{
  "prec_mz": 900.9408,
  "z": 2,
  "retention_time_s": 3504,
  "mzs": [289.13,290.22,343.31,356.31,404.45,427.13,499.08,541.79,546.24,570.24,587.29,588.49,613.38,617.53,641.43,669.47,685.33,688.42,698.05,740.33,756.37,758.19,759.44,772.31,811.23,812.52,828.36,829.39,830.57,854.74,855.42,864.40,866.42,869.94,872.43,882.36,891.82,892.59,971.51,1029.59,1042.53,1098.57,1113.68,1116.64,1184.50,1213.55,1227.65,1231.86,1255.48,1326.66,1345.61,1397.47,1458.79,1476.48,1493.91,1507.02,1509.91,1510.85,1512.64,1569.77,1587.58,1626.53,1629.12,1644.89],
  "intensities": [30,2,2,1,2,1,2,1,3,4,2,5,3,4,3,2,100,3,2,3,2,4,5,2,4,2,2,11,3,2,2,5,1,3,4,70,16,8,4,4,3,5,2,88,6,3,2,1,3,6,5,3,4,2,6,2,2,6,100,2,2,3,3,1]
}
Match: GRELGGDSGAAAAAAAADGGR
Match probability: 0.90
Modifications: none; Elemental formula: C70H117N27O29; Theoretical neutral mass: 1799.8511 Da; Explained intensity: 83%; Source protein: Major ampullate spidroin 3B variant 2 (MaSp3B2, A0A8X7BMF5); Order taken from the database: G1-R2, A17-D18, G19-R21
Matched peaks: [(1512.64, "b18"), (685.33, "b7"), (1116.64, "y14"), (882.36, "b10-H2O"), (289.13, "y3"), (891.82, "prec-H2O++"), (829.39, "b9"), (1184.50, "b14"), (1326.66, "b16"), (759.44, "y9"), (1098.57, "y14-H2O"), (1345.61, "y17"), (1029.59, "y13"), (617.53, "y7"), (971.51, "b11"), (811.23, "b9-H2O"), (570.24, "b6"), (1458.79, "y18"), (1255.48, "b15"), (1042.53, "b12"), (546.24, "y6"), (688.42, "y8"), (1213.55, "y15-H2O"), (343.31, "b3"), (1587.58, "y19"), (1113.68, "b13"), (1227.65, "a15")]

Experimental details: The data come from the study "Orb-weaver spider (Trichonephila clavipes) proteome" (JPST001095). The biological source of the sample is Trichonephila clavipes. Experimental condition: material: dragline silk. Digestion protease: trypsin. Tandem mass spectra were obtained on LTQ Orbitrap. Fragment masses are of low resolution, good to about 0.5 m/z.